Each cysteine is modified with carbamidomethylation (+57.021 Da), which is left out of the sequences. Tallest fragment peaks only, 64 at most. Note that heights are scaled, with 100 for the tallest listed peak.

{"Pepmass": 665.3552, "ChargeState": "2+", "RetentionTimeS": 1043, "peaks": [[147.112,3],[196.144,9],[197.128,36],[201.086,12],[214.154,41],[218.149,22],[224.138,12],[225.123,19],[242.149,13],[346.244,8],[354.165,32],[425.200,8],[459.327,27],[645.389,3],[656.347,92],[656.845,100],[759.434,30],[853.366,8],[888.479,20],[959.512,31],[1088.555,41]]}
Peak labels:
- 147.112: y1+ +K
- 218.149: y2+ +A
- 346.244: y3+ +K
- 459.327: y4+ +L
- 645.389: y6+ +AD
- 759.434: y7+ +N
- 888.479: y8+ +E
- 959.512: y9+ +A
- 1088.555: y10+ +E
- 242.149: b2+ +QL
- 224.138: b2-H2O+
- 225.123: b2-NH3+
- 354.165: b3-NH3+
- 425.200: b4-NH3+
- 853.366: b8-H2O+
- 214.154: a2+
- 656.347: precursor-H2O++
- 656.845: precursor-NH3++
- 201.086: internal-EA
Possible identities:
  QLEAENADLKAK | 99%
Elemental formula: C56H96N16O21; Monoisotopic mass: 1328.6936 Da; Mass error: +1.7 ppm; Matched intensity: 92%; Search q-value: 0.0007

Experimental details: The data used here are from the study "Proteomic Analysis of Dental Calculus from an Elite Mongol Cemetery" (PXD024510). Shotgun palaeoproteomics of ancient human dental calculus from Mongol-era elite individuals in permafrost burials was used to detect dietary proteins, especially milk proteins from yak, horse, cattle and sheep/goat. Calculus from 11 adult individuals was analysed, one run per individual, with no experimental groups. The sample: organism: Homo sapiens; material: dental calculus (archaeological); extract: SP3 protein extraction, trypsin digest. Protease used: trypsin.